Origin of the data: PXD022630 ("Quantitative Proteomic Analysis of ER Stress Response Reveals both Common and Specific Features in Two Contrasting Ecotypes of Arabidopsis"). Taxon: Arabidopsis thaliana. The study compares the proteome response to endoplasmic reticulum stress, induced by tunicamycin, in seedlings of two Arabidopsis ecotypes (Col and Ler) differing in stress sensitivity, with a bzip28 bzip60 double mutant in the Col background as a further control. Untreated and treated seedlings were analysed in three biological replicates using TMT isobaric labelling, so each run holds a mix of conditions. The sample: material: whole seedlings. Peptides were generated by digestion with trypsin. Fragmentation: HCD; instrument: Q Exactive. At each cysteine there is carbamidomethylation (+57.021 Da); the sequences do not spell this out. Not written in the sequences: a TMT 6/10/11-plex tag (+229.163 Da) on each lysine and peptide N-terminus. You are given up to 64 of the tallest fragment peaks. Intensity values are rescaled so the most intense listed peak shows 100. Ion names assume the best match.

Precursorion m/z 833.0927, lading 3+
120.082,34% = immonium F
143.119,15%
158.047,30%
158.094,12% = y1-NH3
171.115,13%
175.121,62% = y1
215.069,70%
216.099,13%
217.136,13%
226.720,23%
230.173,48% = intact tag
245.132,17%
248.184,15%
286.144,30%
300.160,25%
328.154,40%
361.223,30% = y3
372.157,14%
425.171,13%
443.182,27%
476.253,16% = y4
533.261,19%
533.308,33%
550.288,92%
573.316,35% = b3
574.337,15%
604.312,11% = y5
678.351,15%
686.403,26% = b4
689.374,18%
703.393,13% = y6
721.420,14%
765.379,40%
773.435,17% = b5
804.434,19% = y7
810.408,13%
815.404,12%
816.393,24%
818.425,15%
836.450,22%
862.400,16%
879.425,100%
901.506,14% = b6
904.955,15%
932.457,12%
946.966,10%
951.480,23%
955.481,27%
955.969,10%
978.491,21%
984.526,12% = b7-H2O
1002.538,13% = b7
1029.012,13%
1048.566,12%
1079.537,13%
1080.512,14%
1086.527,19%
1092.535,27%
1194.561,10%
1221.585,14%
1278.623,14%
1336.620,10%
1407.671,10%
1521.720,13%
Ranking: {"VDEISQTIDSDNFTVQN[Deamidated]SVR": "confident"}
Precursor mass error: +15.2 ppm | Backbone bonds with an ion: 11 of 19 | Precursor neutral mass: 2496.256 Da | Order taken from the database: V1-E3, I8-F13, S18-V19